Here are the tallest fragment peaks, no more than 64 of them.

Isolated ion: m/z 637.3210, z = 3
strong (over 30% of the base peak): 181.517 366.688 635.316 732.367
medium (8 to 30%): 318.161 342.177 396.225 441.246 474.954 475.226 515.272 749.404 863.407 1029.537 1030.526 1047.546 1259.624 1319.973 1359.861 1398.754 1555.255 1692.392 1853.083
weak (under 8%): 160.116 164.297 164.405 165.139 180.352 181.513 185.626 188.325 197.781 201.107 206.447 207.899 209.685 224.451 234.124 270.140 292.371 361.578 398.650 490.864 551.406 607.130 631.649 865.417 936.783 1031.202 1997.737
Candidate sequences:
- AGVNVSVVYGTMPPEAYR	fairly high
Molecular formula: C85H132N22O26S; Precursor mass error: +0.4 ppm; Explained intensity: 43%; Backbone bonds with an ion: 5 of 17; Order not fixed by the main ion series: A1-N4, S6-T11, P14-R18
Identified fragments: y5^2+ at 318.16 | b4 at 342.18 | y6^2+ at 366.69 | b5 at 441.25 | precursor-17^3+ at 631.65 | y5 at 635.32 | y6 at 732.37 | y7 at 863.41 | b11-18 at 1029.54 | b11-17 at 1030.53 | b11 at 1047.55

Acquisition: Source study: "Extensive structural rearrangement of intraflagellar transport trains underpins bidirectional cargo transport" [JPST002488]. Sample from Chlamydomonas reinhardtii. The study determines the structure of retrograde intraflagellar transport trains in Chlamydomonas cilia using cryo-electron tomography and in situ cross-linking mass spectrometry. Cilia from a temperature-sensitive dynein-2 mutant, shifted to the restrictive temperature to enrich retrograde trains, were cross-linked with DSSO during deciliation. Size-exclusion fractions of the digest were analysed by LC-MS in two independent preparations. Conditions of this sample: strain: CC-4422 (dhc1b-3, mt+); genotype: dhc1b-3 temperature-sensitive dynein-2 heavy chain mutant; material: cilia; treatment: 34 °C for 10 hours, in situ DSSO cross-linking; medium: Tris-acetate-phosphate (TAP); extract: DSSO cross-linked peptides, size exclusion chromatography fraction; fraction: SEC C4. Proteins were cut into peptides with trypsin. Source instrument: Orbitrap Eclipse.